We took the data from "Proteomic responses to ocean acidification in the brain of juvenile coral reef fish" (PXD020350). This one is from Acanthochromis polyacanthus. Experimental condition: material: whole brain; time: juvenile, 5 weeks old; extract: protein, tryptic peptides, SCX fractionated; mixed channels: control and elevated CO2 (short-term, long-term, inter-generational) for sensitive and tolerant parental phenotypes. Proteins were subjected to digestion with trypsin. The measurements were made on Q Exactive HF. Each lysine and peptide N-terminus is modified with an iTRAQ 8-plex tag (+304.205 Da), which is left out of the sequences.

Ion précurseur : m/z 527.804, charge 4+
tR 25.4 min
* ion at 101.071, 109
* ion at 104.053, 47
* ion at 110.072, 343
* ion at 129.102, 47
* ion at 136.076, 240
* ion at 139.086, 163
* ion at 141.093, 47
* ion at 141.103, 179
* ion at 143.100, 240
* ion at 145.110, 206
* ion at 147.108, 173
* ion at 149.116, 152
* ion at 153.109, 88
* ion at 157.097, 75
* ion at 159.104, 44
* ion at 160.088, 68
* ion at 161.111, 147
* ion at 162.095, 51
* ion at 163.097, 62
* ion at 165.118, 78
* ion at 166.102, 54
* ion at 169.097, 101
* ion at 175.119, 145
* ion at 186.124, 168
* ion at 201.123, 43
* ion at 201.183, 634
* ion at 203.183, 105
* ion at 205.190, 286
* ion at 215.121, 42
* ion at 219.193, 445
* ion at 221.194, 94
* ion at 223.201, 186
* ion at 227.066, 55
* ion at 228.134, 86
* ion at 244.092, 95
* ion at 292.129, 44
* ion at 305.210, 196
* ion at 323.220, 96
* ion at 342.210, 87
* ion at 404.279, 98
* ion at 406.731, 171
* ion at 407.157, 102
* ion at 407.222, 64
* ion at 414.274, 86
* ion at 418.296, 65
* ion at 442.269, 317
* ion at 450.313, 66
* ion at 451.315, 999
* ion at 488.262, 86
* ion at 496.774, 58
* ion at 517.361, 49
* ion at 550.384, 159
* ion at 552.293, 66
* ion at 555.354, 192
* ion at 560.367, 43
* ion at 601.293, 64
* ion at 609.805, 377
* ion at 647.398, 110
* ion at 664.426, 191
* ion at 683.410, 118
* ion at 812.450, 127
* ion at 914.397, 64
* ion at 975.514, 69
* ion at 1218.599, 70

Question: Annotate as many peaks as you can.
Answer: y1 (451.315), y2 (550.384), y3 (664.426), b1 (442.269), b2 (555.354), b3 (683.410), b3^2 (342.210), b4 (812.450), b4^2 (406.731), b5 (975.514), b5^2 (488.262), b6^2 (552.293), b7 (1218.599), b7^2 (609.805), y3-17 (647.398), b7-17^2 (601.293), a1 (414.274), int LN (228.134), int QD (244.092), int YQ (292.129), int YQD (407.157), immonium Q (101.071), immonium H (110.072), immonium Y (136.076), whole tag (305.210)

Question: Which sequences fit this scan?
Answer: {"HLQEYQDLLNVK": "almost certain"}

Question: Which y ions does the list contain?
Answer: y1, y2 and y3.